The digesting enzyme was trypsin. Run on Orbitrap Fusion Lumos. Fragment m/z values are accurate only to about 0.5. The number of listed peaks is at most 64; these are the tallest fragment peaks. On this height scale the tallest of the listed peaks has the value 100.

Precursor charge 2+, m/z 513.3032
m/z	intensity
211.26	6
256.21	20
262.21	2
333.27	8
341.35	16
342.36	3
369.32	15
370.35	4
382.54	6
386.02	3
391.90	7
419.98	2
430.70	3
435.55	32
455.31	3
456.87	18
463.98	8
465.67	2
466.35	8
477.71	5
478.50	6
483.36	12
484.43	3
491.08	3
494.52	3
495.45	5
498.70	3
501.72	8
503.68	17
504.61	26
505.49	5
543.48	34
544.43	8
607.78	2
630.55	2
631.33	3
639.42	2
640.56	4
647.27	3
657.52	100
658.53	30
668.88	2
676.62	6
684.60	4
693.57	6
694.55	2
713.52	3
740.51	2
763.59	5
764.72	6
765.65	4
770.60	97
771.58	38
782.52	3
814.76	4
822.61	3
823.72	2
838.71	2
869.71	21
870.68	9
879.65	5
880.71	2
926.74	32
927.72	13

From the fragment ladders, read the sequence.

The neutral mass calculated from the precursor m/z 513.3032 and charge 2+ is 1024.592 Da.

y fragments, read from the C-terminus, starting with one water and one proton (19.018):
y2 262.21: +243.19 = tentatively D + K/Q, or E + N, or G + W, or R + S, order unknown
y3 333.27: +71.06 = A
y5 543.48: +210.21 = tentatively L/I + P, order unknown
y6 657.52: +114.04 = N
y7 770.60: +113.08 = L/I
y8 869.71: +99.11 = V
y9 926.74: +57.03 = G
From the final y ion to the whole peptide (MH+): 98.86 = V

b ions, from the N-terminus, starting at a proton (1.007):
b? 256.21: +255.20 = tentatively R + V, order unknown
b? 369.32: +113.11 = L/I
b? 483.36: +114.04 = N
b? 693.57: +210.21 = tentatively L/I + P, order unknown
b? 764.72: +71.15 = A
b? 879.65: +114.93 = D
From the final b ion to the full peptide (MH+, water subtracted): 127.94 = K/Q

Combined: VGVLN[gap 210.21]AD(K/Q). These steps give only the mass of each gap. Each L may be isoleucine.

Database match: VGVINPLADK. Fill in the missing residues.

210.21: PL, 210.137 by calculation
Whole peptide: calculated 1024.592 Da, measured 1024.592.

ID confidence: 99%
Fragment annotation: 256.21 is b3 | 262.21 is y2 | 333.27 is y3 | 341.35 is a4 | 369.32 is b4 | 370.35 is b4 M+1 | 435.55 is y8 2+ | 463.98 is y9 2+ | 466.35 is b5-NH3 | 483.36 is b5 | 484.43 is b5 M+1 | 504.61 is parent-H2O 2+ | 543.48 is y5 | 544.43 is y5 M+1 | 639.42 is y6-H2O | 640.56 is y6-NH3 | 657.52 is y6 | 658.53 is y6 M+1 | 676.62 is b7-NH3 | 693.57 is b7 | 694.55 is b7 M+1 | 764.72 is b8 | 765.65 is b8 M+1 | 770.60 is y7 | 771.58 is y7 M+1 | 869.71 is y8 | 870.68 is y8 M+1 | 879.65 is b9 | 880.71 is b9 M+1 | 926.74 is y9 | 927.72 is y9 M+1